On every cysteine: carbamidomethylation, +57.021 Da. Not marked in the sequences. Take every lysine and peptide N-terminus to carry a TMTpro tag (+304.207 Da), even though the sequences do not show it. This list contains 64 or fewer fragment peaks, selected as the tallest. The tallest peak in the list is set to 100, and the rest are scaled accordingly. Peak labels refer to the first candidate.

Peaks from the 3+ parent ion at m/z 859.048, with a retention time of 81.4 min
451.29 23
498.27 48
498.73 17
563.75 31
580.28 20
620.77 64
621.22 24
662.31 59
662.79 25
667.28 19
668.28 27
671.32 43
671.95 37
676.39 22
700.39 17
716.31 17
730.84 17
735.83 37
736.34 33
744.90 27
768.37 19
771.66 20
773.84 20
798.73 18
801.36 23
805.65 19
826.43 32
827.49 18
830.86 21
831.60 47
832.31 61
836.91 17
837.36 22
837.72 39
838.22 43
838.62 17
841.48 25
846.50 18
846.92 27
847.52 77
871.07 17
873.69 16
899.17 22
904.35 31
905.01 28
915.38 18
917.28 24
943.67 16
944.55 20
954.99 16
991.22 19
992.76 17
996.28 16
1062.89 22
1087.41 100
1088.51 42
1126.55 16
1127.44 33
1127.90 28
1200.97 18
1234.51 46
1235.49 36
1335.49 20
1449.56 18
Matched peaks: 451.29 = y3; 498.27 = b6^2; 563.75 = b7^2; 580.28 = y4; 620.77 = b8^2; 667.28 = y5; 668.28 = y11^2; 671.32 = b9^2; 676.39 = b3; 744.90 = b10^2; 768.37 = y6; 773.84 = b11^2; 826.43 = y14^2; 830.86 = b12^2; 904.35 = b13^2; 915.38 = y7; 954.99 = b14^2; 1062.89 = b16^2; 1087.41 = y9; 1088.51 = y9 iso1; 1126.55 = b7; 1127.44 = b17^2; 1200.97 = b18^2; 1234.51 = y10; 1235.49 = y10 iso1; 1335.49 = y11; 1449.56 = y12
Likeliest peptide: HSFTM[Oxidation]AMNTFGDM[Oxidation]TSEEFR (confidence 95%)
Mods: oxidation on M5 and oxidation on M13
Elemental formula: C103[13C]7H164N26[15N]2O37S3
Share of listed intensity explained: 45%
Bonds covered: 15 of 18
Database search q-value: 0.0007
Observed mass: 2574.122 Da

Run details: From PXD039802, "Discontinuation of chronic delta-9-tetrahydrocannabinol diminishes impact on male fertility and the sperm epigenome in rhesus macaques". The sample derives from Macaca mulatta. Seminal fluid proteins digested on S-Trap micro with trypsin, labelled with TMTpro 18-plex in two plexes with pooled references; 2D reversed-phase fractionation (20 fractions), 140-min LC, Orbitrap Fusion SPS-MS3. Conditions of this sample: run type: fraction series; material: seminal fluid; mixed conditions: pre-THC, moderate THC, heavy THC and post-discontinuation samples plus pooled reference. Digest: trypsin. The measurements were made on Orbitrap Fusion. The fragment scans are low resolution (about ±0.5 m/z).